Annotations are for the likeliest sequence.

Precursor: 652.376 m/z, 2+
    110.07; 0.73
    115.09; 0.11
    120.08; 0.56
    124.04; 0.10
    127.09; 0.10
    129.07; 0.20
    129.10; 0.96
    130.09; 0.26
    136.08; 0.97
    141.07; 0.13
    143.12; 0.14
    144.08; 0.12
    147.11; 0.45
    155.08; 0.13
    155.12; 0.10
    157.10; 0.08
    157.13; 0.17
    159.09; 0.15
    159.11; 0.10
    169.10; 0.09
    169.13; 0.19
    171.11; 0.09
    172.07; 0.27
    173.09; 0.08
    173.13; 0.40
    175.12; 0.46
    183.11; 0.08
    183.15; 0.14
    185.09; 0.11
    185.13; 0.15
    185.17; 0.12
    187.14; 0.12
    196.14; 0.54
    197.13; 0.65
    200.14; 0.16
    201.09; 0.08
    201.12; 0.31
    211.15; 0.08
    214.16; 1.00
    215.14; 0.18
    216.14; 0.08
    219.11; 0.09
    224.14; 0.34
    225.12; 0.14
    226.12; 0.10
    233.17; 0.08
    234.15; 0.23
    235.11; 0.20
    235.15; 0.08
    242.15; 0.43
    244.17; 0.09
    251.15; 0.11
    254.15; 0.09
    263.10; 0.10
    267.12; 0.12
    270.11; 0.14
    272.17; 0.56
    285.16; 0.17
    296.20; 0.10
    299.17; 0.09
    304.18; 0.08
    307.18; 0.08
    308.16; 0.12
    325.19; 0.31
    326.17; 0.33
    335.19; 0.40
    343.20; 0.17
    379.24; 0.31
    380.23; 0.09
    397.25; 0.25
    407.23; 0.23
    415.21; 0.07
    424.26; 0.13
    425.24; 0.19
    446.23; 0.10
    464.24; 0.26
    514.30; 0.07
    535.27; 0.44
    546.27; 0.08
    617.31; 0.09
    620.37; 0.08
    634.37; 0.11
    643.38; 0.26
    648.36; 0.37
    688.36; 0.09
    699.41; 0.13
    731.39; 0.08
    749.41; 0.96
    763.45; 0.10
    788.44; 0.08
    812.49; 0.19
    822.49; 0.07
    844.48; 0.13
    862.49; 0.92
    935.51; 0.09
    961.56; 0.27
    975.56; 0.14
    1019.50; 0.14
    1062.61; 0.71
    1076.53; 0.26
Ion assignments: {"129.10": "y1-H2O", "130.09": "y1-NH3", "147.11": "y1", "214.16": "a2", "216.14": "y2-H2O", "224.14": "b2-H2O", "225.12": "b2-NH3", "234.15": "y2", "242.15": "b2", "325.19": "b3-H2O", "326.17": "b3-NH3", "335.19": "y3", "343.20": "b3", "424.26": "b4-H2O", "425.24": "b4-NH3", "446.23": "y4-H2O", "464.24": "y4", "535.27": "y5", "643.38": "parent-H2O^2", "648.36": "y6", "731.39": "y7-H2O", "749.41": "y7", "844.48": "y8-H2O", "862.49": "y8", "961.56": "y9", "1062.61": "y10"}
Proposed sequence: QLTVLTLAETSK [0.99]
Mods: none | Elemental formula: C57H102N14O20 | Monoisotopic mass: 1302.7395 Da | Share of listed intensity explained: 43% | Neutral mass: 1302.737 Da

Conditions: Cleaved with trypsin. Fragmentation type: HCD.